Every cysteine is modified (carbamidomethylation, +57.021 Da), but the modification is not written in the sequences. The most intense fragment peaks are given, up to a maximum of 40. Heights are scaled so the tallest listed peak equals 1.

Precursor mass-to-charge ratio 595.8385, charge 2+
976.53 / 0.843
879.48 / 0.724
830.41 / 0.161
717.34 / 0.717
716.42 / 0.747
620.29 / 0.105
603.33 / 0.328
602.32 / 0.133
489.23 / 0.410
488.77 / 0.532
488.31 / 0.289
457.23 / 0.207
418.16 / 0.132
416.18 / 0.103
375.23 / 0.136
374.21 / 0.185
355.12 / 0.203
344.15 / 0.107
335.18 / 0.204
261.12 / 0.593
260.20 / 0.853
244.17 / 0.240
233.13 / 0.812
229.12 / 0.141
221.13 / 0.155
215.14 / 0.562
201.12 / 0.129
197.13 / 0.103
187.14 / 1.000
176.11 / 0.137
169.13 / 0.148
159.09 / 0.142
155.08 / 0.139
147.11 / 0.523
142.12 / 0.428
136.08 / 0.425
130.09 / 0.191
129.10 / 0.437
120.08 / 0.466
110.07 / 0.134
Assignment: ITPYLDLDIK, probability 99%
Formula: C56H91N11O17 | Precursor mass error: +2.5 ppm | Explained intensity: 79% | Bonds covered: 8 of 9 | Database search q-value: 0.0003 | Source protein: Isocitrate dehydrogenase [NADP] (LOC116303639, A0A6P8IQ88) | Protein positions: 69-78 | Measured neutral mass: 1189.662 Da
Assigned peaks:
976.53 / 0.843 [y8+]
879.48 / 0.724 [y7+]
830.41 / 0.161 [unknown]
717.34 / 0.717 [int. PYLDLD]
716.42 / 0.747 [y6+]
620.29 / 0.105 [unknown]
603.33 / 0.328 [y5+]
602.32 / 0.133 [int. PYLDL]
489.23 / 0.410 [int. PYLD]
488.77 / 0.532 [y8++]
488.31 / 0.289 [y4+]
457.23 / 0.207 [int. LDLD]
418.16 / 0.132 [unknown]
416.18 / 0.103 [unknown]
375.23 / 0.136 [y3+]
374.21 / 0.185 [int. PYL]
355.12 / 0.203 [unknown]
344.15 / 0.107 [int. DLD]
335.18 / 0.204 [unknown]
261.12 / 0.593 [int. PY]
260.20 / 0.853 [y2+]
244.17 / 0.240 [unknown]
233.13 / 0.812 [int. PY-CO]
229.12 / 0.141 [int. LD]
221.13 / 0.155 [unknown]
215.14 / 0.562 [b2+]
201.12 / 0.129 [int. LD-CO]
197.13 / 0.103 [b2-H2O+]
187.14 / 1.000 [a2+]
176.11 / 0.137 [unknown]
169.13 / 0.148 [unknown]
159.09 / 0.142 [unknown]
155.08 / 0.139 [unknown]
147.11 / 0.523 [y1+]
142.12 / 0.428 [unknown]
136.08 / 0.425 [immonium Y]
130.09 / 0.191 [y1-NH3+]
129.10 / 0.437 [y1-H2O+]
120.08 / 0.466 [unknown]
110.07 / 0.134 [unknown]

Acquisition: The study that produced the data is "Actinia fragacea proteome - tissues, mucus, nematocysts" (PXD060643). Source species: Actinia fragacea. Sample details: extract: SDT buffer protein extract, trypsin digest. Proteolytic enzyme: trypsin. For these measurements the instrument was Q Exactive HF and fragmentation was done by HCD.